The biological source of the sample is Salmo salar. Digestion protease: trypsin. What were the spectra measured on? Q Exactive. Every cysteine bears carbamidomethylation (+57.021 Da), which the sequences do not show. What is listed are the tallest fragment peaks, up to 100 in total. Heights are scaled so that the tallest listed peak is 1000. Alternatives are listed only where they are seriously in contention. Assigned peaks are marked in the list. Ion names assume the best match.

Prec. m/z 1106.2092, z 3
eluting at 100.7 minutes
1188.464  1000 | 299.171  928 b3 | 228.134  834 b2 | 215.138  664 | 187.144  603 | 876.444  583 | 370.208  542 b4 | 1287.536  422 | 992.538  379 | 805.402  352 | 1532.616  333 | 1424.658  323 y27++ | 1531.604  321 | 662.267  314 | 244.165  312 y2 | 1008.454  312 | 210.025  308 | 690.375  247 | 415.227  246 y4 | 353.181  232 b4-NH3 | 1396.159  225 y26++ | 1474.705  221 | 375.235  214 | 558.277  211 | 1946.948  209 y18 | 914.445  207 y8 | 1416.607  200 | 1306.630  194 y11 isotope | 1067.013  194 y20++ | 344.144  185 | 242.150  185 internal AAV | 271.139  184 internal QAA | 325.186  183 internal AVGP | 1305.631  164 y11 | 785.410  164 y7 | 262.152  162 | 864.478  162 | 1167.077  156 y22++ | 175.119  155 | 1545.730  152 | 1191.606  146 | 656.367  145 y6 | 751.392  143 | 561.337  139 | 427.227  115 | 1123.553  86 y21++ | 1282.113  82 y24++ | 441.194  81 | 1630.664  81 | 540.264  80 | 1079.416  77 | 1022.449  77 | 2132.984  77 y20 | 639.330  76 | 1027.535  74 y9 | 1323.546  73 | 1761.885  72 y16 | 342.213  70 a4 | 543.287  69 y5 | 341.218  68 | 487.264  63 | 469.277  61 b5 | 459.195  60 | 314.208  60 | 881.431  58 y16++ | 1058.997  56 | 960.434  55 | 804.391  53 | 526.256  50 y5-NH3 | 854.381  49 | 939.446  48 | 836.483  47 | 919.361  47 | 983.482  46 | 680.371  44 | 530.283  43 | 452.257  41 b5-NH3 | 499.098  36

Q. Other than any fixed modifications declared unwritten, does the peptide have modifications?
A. Yes, namely deamidation on Q18.

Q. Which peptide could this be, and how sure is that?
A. VQAAVGPMTESLGEGQGQ(deam)AAKDYIEELQGNPK
Certainty: 0.85
Runners-up: another sequence or form - 0.15

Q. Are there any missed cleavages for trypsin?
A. Yes, 1: after K21.

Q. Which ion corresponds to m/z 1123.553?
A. The peak at m/z 1123.553 is assigned to y21++, which represents the last 21 residues (LGEGQGQAAKDYIEELQGNPK), charge 2+.